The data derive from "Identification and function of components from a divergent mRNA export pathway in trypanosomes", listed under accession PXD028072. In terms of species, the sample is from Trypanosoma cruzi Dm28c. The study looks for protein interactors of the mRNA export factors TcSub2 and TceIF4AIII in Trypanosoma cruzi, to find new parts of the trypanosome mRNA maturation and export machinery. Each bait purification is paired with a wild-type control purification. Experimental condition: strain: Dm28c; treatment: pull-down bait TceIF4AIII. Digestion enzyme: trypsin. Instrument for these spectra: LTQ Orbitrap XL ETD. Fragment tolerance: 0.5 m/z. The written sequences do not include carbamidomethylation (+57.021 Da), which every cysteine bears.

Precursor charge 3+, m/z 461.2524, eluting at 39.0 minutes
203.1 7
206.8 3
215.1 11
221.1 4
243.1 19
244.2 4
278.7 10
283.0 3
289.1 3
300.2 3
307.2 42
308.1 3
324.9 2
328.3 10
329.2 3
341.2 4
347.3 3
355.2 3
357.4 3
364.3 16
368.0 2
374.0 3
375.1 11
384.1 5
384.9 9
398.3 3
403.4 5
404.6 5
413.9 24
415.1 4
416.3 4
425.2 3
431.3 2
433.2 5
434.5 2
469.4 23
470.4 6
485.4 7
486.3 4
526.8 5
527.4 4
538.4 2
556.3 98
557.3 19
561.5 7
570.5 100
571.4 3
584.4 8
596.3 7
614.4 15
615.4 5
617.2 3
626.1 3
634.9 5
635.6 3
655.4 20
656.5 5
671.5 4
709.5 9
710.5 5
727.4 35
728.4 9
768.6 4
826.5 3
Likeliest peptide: IEQQGVEGIPVGR
Estimated confidence: fairly high
Other candidates: none
Mods: none | Molecular formula: C59H100N18O20 | Monoisotopic mass: 1380.7361 Da | Precursor error: -0.5 ppm | Intensity explained: 59% | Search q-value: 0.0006 | Observed mass: 1380.735 Da | Order taken from the database: I1-E2, Q3-G5, E7-R13
Interpreted peaks:
y11^2 570.5
b5 556.3
y7 727.4
y8^2 413.9
b6 655.4
b2 243.1
b5 iso1 557.3
y7^2 364.3
a2 or y2-NH3 215.1
b5^2 278.7
b6^2 328.3
y7-H2O 709.5
y7 iso1 728.4
b6 iso1 656.5
y7-H2O iso1 710.5
y8 826.5